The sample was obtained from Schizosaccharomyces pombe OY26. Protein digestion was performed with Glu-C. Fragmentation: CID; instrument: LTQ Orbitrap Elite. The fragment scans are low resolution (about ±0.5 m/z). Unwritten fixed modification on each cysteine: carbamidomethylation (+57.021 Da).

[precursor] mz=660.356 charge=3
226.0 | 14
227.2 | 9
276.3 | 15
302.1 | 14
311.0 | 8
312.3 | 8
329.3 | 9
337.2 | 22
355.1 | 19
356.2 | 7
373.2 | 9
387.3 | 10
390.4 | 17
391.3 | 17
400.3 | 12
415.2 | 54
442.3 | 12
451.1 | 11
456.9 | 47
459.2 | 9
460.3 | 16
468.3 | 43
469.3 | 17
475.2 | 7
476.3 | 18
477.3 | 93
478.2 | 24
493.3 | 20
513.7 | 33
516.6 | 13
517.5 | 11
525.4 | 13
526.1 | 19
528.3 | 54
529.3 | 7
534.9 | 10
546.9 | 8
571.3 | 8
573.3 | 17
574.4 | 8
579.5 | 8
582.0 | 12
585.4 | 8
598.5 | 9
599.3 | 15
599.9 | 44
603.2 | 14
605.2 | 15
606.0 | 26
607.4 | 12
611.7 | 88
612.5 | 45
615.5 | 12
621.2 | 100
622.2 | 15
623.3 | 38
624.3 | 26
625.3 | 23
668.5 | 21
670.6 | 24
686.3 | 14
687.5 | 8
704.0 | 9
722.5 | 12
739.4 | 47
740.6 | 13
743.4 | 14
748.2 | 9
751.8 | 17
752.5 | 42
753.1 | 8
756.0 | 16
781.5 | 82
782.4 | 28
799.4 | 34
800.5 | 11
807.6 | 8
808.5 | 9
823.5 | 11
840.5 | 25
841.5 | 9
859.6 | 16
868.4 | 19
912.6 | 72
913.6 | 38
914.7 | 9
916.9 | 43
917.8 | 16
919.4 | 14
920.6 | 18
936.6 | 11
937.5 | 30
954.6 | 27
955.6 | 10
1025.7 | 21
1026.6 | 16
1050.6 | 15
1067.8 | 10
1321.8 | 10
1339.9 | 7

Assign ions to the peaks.
- 276.3: y2
- 477.3: y4
- 739.4: y6
- 840.5: y7
- 954.6: y8
- 920.6: y16^2+
- 468.3: b4
- 799.4: b7
- 912.6: b8
- 456.9: b8^2+
- 1025.7: b9
- 513.7: b9^2+
- 621.2: b11^2+
- 1339.9: b12
- 670.6: b12^2+
- 916.9: b16^2+
- 623.3: y5-NH3
- 337.2: b3-H2O
- 781.5: b7-H2O
- 1321.8: b12-H2O
- 469.3: b4 iso1
- 478.2: y4 iso1
- 800.5: b7 iso1
- 841.5: y7 iso1
- 913.6: b8 iso1
- 955.6: y8 iso1
- 1026.6: b9 iso1

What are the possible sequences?
(+26)-ISQLMSLIINTVYSNKE
Reliability: 85%

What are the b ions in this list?
b4, b7, b8, b9, b11, b12 and b16.

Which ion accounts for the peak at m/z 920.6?
m/z 920.6 represents y16^2+, namely the last 16 residues (SQLMSLIINTVYSNKE), charge 2+.

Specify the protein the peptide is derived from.
Heat shock protein 90 homolog (swo1, P41887), residues 13 to 29.